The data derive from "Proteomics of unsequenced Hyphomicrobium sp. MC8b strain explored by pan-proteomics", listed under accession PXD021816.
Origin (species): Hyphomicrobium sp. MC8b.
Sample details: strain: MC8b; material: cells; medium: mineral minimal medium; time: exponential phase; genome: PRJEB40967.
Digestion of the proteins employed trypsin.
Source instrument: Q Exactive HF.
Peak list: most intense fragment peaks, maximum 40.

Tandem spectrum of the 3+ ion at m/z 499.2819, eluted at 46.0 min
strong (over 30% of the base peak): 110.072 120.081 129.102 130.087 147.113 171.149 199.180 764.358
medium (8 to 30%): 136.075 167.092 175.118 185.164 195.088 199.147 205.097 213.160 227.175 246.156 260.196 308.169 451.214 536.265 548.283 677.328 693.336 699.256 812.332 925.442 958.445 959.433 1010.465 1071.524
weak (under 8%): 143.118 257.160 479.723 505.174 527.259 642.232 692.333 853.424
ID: LIVVLGHSEC[+71.0371]GAVK
Reliability: 0.70
Could also be: anything else (0.30)
Peak labels:
110.072,immonium H
129.102,y1-H2O
130.087,y1-NH3
147.113,y1
167.092,internal GH-CO
185.164,internal IV-CO
195.088,internal GH
199.180,a2
213.160,internal IV
227.175,b2
308.169,internal LGH
451.214,y8++
479.723,y9++
527.259,y10-H2O++
536.265,y10++
548.283,y5
677.328,y6
764.358,y7
958.445,y9
1071.524,y10